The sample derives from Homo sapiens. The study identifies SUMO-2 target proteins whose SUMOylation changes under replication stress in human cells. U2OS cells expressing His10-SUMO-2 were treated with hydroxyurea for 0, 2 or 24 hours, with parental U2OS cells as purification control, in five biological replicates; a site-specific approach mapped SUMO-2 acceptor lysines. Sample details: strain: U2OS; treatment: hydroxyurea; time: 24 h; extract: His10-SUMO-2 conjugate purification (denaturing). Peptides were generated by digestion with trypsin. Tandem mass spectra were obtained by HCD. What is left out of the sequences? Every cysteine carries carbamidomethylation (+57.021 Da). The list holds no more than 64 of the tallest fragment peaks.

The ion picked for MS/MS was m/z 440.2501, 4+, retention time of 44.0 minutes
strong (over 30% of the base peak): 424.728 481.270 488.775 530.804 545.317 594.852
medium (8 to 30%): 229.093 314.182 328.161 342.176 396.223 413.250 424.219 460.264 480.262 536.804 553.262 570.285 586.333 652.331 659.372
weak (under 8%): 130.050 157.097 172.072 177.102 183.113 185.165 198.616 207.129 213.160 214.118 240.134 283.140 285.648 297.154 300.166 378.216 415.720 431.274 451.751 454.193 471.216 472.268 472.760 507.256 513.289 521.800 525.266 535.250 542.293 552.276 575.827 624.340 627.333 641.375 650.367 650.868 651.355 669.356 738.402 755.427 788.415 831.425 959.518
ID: VGGNIEVLGFNARQRK - 0.99
Modified residues: none | Chemical formula: C76H128N26O22 | Calculated mass: 1756.9696 Da | Matched intensity: 64% | Bonds covered: 9 of 15 | Measured neutral mass: 1756.971 Da
Fragment assignments: y3 = 431.274 | y7²⁺ = 460.264 | y8²⁺ = 488.775 | y9²⁺ = 545.317 | y10²⁺ = 594.852 | y11²⁺ = 659.372 | b2 = 157.097 | b3 = 214.118 | b4 = 328.161 | b6 = 570.285 | b7 = 669.356 | y6-NH3 = 755.427 | y6-NH3²⁺ = 378.216 | y7-NH3²⁺ = 451.751 | y8-NH3 = 959.518 | y8-NH3²⁺ = 480.262 | y9-NH3²⁺ = 536.804 | y10-NH3²⁺ = 586.333 | y11-H2O²⁺ = 650.367 | b5-NH3 = 424.219 | b6-H2O = 552.276 | b6-NH3 = 553.262 | b7-NH3 = 652.331 | a4 = 300.166 | a6 = 542.293 | internal-GN = 172.072 | internal-VL-CO = 185.165 | internal-VL = 213.160 | internal-GGN = 229.093 | internal-GGNI = 342.176 | y11-H2O²⁺ 13C = 650.868